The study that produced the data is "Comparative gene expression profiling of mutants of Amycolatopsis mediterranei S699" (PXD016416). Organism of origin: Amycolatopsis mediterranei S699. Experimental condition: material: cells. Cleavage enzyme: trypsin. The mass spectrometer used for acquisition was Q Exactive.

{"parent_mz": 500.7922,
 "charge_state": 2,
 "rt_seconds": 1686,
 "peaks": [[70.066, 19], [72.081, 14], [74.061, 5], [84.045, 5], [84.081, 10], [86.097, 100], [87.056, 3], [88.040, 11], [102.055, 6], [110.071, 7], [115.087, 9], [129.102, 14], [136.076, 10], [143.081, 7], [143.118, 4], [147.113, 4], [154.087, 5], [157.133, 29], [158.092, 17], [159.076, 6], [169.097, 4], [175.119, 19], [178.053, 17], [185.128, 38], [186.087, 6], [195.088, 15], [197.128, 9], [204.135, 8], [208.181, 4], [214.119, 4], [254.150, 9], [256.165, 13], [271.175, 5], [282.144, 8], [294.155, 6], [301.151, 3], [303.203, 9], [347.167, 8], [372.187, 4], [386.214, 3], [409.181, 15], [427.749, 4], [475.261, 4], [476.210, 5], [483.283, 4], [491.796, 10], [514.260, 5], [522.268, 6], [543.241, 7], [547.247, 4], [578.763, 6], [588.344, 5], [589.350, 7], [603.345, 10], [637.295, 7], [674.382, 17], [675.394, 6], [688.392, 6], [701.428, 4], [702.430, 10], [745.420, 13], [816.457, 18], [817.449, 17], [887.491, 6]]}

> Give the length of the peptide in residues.
Length: 11 residues.

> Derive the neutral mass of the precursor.
999.570 Da; that is (m/z − 1.00728) times 2.

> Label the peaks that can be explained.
{"72.081": "V immonium", "84.081": "K-NH3 immonium", "86.097": "L/I immonium", "87.056": "N immonium", "115.087": "internal AA-CO", "129.102": "y1-H2O", "143.081": "internal AA", "147.113": "y1", "157.133": "a2", "159.076": "internal AS", "185.128": "b2", "204.135": "y2", "214.119": "internal NV", "256.165": "b3", "301.151": "internal SNV", "303.203": "y3", "372.187": "internal ASNV", "603.345": "y6", "674.382": "y7", "745.420": "y8", "816.457": "y9", "887.491": "y10"}

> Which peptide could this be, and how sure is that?
LAAAASNVVGK
Est. probability: 0.99

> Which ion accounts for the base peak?
m/z 86.097 is due to L/I immonium, that is, the immonium ion of leucine or isoleucine.

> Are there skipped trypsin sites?
Count: 0.